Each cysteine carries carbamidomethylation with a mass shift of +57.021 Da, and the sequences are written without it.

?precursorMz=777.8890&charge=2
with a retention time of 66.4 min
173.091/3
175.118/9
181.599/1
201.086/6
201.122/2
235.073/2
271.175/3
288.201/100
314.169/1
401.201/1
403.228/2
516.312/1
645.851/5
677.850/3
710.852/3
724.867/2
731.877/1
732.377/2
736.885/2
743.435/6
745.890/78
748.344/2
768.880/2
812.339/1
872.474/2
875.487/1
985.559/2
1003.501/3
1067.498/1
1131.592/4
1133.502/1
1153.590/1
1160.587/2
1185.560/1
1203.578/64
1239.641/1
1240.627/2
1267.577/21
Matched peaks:
175.118	y1+ +R
288.201	y2+ +I
403.228	y3+ +D
516.312	y4+ +L
743.435	y7+ +GAV
677.850	y12++
201.086	b2+ +AE
314.169	b3+ +I
401.201	b4+ +S
812.339	b7+ +M[Oxidation]LE[Cation:Na]
1267.577	b12+
271.175	y2-NH3+
645.851	y12-CH4SO++
748.344	b7-CH4SO+
1203.578	b12-CH4SO+
173.091	a2+
745.890	prec-CH4SO++
768.880	prec-H2O++
201.122	IS internal
235.073	SM[Oxidation] internal
Proposed sequence: AEISM[Oxidation]LEGAVLDIR plus a sodium ion in place of a proton (+21.982 Da), site not determined
ID confidence: 90%
Alternative assignments: nothing close

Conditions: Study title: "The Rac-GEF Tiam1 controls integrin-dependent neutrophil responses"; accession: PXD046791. In terms of species, the sample is from Mus musculus. Sample conditions: material: neutrophils; treatment: fMLP; bait GST-Rac1-G15A; extract: GST-Rac1-G15A pull-down, high-pH reversed-phase fractions. Digested with trypsin. Peptides were fragmented with HCD and the spectra were recorded on Orbitrap Fusion Lumos.